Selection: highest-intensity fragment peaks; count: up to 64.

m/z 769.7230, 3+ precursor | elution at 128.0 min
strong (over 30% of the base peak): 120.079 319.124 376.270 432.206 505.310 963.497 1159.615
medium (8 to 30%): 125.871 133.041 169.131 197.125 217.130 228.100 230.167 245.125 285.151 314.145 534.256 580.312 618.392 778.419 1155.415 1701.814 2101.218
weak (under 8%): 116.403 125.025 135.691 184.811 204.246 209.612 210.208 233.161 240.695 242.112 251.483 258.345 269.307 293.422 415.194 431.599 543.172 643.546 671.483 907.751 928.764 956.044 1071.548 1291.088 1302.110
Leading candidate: (ac)-EFLLGNPFSTPVGQC(cam)LEK(tmt)
Est. probability: 90%
Modifications: acetylation on the N-terminus, carbamidomethylation on C15 and a TMT 6/10/11-plex tag on K18; Formula: C102[13C]4H164N23[15N]O31S; Calculated mass: 2306.1820 Da; Error: -15.1 ppm; Share of listed intensity explained: 67%; Cleavages seen: 8 of 17; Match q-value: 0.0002; Protein: TOM1-like protein 2 (Tom1l2, Q5SRX1); Species: Mus musculus
Interpreted peaks: 376.270 -> y1; 505.310 -> y2; 618.392 -> y3; 778.419 -> y4; 963.497 -> y6; 1159.615 -> y8; 580.312 -> y8(2+); 319.124 -> b2; 432.206 -> b3; 169.131 -> PV-CO internal; 197.125 -> PV internal; 217.130 -> PF-CO internal; 245.125 -> PF internal; 285.151 -> LGN internal; 120.079 -> immonium F; 133.041 -> immonium C(cam); 230.167 -> whole tag

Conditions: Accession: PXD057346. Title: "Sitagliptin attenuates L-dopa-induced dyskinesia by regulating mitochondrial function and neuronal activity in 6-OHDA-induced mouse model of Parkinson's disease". The sample under study is from Mus musculus. Sample conditions: run type: fraction series; material: striatum; mixed conditions: vehicle + L-dopa and sitagliptin + L-dopa; fraction: fraction 05. Proteolysis was carried out with trypsin. MS2 spectra: HCD, acquired on Orbitrap Exploris 240.